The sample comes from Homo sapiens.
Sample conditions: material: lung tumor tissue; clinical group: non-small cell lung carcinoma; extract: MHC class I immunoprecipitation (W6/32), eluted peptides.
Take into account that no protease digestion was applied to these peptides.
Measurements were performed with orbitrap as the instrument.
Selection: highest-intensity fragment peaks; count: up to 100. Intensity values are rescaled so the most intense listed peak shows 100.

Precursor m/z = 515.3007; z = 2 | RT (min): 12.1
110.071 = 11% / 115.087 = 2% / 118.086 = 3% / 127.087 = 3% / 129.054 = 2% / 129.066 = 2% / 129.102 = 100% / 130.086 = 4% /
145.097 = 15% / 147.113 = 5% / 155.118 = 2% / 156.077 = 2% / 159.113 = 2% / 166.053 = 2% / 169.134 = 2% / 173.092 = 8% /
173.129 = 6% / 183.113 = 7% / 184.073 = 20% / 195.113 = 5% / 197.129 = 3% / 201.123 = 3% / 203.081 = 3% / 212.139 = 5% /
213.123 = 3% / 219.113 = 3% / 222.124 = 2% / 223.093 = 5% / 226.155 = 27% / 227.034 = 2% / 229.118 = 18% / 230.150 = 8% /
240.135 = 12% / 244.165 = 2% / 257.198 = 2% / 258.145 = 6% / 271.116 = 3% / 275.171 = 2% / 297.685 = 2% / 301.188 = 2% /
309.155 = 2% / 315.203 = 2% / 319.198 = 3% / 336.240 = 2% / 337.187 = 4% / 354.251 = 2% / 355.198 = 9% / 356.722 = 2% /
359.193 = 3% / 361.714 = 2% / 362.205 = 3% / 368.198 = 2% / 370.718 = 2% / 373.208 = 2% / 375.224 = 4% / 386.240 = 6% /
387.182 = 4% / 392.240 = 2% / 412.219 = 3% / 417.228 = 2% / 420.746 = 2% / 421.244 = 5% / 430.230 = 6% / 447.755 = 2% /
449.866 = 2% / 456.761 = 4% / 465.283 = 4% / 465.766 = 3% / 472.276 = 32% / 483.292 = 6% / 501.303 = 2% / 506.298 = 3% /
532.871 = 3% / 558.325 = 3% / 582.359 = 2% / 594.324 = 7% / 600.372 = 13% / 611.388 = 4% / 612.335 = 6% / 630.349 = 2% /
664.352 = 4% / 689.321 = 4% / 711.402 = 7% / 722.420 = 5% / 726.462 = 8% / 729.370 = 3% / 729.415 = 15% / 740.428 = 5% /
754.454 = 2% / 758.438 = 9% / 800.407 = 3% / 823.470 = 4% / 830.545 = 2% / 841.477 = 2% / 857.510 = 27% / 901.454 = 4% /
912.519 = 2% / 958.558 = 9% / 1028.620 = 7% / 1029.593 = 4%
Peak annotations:
472.276: y4
857.510: y7
229.118: y2-H2O
145.097: a2
729.415: y6
600.372: y5
958.558: y8
355.198: EKP internal
173.092: b2
711.402: y6-H2O
386.240: KEK internal
430.230: b4
483.292: KEKP internal
1029.593: precursor
337.187: EKP-H2O internal
375.224: y3
456.761: b8²⁺
412.219: b4-H2O
118.086: y1
506.298: precursor-H2O²⁺
558.325: b5
359.193: TKE internal
447.755: b8-H2O²⁺
392.240: b7²⁺
420.746: y7-NH3²⁺
582.359: y5-H2O
301.188: b3
912.519: b8
354.251: KPK internal
Matches:
#1 ATKEKPKEV: 99%
Elemental formula: C45H80N12O15
Error: +0.2 ppm
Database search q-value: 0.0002
Protein match: Band 4.1-like protein 2 (EPB41L2, O43491)
Taxon: Homo sapiens
Observed mass: 1028.587 Da
Order not shown by the fragments: none